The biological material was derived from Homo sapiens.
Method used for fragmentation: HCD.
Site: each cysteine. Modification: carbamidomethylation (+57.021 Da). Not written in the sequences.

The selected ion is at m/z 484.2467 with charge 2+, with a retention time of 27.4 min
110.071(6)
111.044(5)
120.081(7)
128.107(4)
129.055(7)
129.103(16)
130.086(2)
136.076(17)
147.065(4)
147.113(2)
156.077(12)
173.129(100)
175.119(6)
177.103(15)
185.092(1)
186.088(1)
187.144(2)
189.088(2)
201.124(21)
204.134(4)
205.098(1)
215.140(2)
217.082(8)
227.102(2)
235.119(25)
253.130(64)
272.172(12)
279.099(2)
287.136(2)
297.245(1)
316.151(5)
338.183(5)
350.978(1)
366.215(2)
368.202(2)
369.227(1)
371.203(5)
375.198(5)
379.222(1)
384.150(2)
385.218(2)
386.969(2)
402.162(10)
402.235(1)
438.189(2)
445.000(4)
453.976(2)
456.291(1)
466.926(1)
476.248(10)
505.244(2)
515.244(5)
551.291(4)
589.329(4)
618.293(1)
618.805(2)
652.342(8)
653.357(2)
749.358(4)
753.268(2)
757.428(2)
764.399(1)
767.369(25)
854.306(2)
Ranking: {"TVDTGQIPH": "99%"}
Modified residues: none
Formula: C41H66N12O15
Precursor error: +1.8 ppm
Bond coverage: 6 of 8
Protein match: Spermatogenesis-associated protein 22 (SPATA22, Q8NHS9)
Location: 74-82
Taxon: Homo sapiens
Neutral mass: 966.479 Da
Interpreted peaks: immonium H 110.071, y1 156.077, a2 173.129, int. GQ 186.088, int. DT-CO 189.088, b2 201.124, int. DT 217.082, y2-H2O 235.119, y2 253.130, int. TGQ 287.136, b3 316.151, y3 366.215, int. DTGQ 402.162, y5 551.291, y6 652.342, y7-H2O 749.358, y7 767.369